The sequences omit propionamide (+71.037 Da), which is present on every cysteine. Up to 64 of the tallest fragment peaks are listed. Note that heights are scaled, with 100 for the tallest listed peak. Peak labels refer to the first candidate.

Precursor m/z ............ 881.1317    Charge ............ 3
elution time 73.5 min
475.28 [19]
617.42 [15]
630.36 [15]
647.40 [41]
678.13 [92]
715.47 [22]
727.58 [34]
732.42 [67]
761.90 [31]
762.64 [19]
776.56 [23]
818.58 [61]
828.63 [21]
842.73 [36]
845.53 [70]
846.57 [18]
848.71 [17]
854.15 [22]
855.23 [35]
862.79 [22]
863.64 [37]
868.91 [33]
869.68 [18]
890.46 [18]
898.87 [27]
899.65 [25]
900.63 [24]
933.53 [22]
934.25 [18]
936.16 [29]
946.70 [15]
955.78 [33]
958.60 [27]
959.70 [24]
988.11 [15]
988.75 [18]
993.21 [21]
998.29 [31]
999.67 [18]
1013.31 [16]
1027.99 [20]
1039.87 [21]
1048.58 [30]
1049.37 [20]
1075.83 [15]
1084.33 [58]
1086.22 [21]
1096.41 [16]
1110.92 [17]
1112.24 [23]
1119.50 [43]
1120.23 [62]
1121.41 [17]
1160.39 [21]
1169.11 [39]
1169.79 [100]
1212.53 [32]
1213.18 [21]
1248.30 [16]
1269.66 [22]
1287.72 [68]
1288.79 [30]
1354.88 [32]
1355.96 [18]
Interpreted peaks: {"475.28": "y5", "617.42": "y7", "678.13": "y14++", "732.42": "y8", "842.73": "b18++", "845.53": "y9", "846.57": "y9 iso1", "848.71": "y18++", "946.70": "b20-H2O++ or b10", "955.78": "b20++", "958.60": "y10", "999.67": "y22++", "1013.31": "b21++", "1027.99": "y23++", "1048.58": "b22++", "1084.33": "b23++", "1119.50": "b24++", "1160.39": "b25-H2O++", "1169.11": "b25++", "1212.53": "b26++", "1248.30": "b27++", "1269.66": "b14-H2O", "1287.72": "b14", "1288.79": "b14 iso1", "1354.88": "y14", "1355.96": "y14 iso1"}
Candidate peptides:
- WSVTLGTGGSAQAAPEGLLLDAAAVSAK	high, 90%
Mods: none
Chemical formula: C116H189N31O39
Calculated mass: 2640.3759 Da
Precursor error: -1.0 ppm
Matched intensity: 46%
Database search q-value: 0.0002
Residues the ladder does not order: W1-L5, T7-S10, A11-A14, P15-L18

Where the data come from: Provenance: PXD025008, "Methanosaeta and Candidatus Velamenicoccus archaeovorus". The enzyme used for digestion was trypsin. Instrument: LTQ Orbitrap Velos; fragmentation: CID. The fragment scans are low resolution (about ±0.5 m/z).